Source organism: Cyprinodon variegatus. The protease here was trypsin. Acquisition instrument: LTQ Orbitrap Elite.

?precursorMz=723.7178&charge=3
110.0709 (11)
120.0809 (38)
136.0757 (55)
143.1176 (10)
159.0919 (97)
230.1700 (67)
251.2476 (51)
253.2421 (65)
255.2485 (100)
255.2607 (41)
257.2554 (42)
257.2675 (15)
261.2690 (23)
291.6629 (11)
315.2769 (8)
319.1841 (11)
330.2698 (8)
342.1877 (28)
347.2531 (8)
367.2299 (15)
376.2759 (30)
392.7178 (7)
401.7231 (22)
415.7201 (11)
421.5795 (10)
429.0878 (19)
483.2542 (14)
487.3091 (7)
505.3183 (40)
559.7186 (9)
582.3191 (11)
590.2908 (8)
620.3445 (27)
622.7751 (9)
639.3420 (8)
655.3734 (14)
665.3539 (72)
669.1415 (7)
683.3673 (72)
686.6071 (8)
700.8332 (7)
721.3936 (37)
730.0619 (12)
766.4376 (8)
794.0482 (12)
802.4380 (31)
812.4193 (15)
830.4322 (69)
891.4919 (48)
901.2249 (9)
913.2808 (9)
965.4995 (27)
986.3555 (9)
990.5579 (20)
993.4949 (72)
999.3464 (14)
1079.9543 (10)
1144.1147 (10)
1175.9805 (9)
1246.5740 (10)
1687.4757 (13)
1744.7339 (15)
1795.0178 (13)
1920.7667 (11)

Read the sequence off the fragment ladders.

Precursor: m/z 723.7178; charge: 3+; neutral mass: 2168.132 Da.

Here is the y series, read from the C-terminus and starting from water plus a proton (19.018):
y1 376.2759: +357.2581 = K(+229.16)
y2 505.3183: +129.0424 = E
y3 620.3445: +115.0262 = D
y4 721.3936: +101.0491 = T
y6 891.4919: +170.0983 = tentatively A + V, or G + L/I, order unknown
y7 990.5579: +99.0660 = V
Delta (MH+ - last y): 1178.58 = a gap of unknown composition

Stepping through the b ions from the N-terminus, beginning from a proton (1.007):
b1 367.2299: +366.2226 = H with the terminal +229.16
b 582.3191: +215.0892 = tentatively N + T, or Q + S, order unknown
b 683.3673: +101.0482 = T
b 830.4322: +147.0649 = F
b 993.4949: +163.0627 = Y

Between the cleavages of b 993.4949 and y 990.5579, by the precursor mass: 186.09 = W

Result: (+229.16)-H{215.0892}TFYWV{170.0983}TDEK(+229.16), incomplete where a mass is shown.

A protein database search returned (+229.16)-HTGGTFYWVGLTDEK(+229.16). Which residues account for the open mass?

TGG weighs 215.091, for the gap of 215.0892.
GL weighs 170.106, for the gap of 170.0983.
The whole peptide comes to 2168.131 Da, against 2168.132 measured.

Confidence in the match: secure, 99%
Fragment ions: imm. H 110.0709, imm. F 120.0809, imm. Y 136.0757, imm. W 159.0919, tag ion 230.1700, b4++ 291.6629, b5++ 342.1877, b1+ 367.2299, y1+ 376.2759, b6++ 415.7201, y2-H2O+ 487.3091, y2+ 505.3183, b4+ 582.3191, b8++ 590.2908, y3+ 620.3445, a5+ 655.3734, b5-H2O+ 665.3539, b5+ 683.3673, y4+ 721.3936, a6+ 802.4380, b6-H2O+ 812.4193, b6+ 830.4322, y6+ 891.4919, a7+ 965.4995, y7+ 990.5579, b7+ 993.4949